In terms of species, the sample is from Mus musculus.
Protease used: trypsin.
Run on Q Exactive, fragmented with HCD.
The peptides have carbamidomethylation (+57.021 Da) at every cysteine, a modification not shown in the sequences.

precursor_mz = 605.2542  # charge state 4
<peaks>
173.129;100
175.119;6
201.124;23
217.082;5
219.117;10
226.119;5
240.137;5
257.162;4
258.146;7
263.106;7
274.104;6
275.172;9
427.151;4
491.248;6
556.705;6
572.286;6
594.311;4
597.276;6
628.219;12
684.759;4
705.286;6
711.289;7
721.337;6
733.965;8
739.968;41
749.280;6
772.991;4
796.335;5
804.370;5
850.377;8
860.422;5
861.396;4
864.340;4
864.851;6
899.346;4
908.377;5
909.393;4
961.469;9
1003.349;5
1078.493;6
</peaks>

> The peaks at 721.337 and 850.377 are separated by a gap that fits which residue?
The peaks are 129.040 apart, matching glutamate (E) with residue mass 129.043.

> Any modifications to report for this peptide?
Modifications to report: none.

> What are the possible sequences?
TVSGEESHCESHDLETESEQK, probability 99%

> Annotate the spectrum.
173.129 (a2), 201.124 (b2), 217.082 (int ES), 257.162 (y2-H2O), 258.146 (y2-NH3), 274.104 (int SGE), 275.172 (y2), 491.248 (y4), 721.337 (y6), 739.968 (y19^3+), 772.991 (y20^3+), 796.335 (y13^2+), 850.377 (y7), 908.377 (y15^2+), 1078.493 (y9)

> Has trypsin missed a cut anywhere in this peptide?
Zero.

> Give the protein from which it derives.
Ankyrin-2 (Ank2, Q8C8R3), residues 2937 to 2957.

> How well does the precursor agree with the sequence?
We calculate m/z 605.2554, so the error is -2.0 ppm.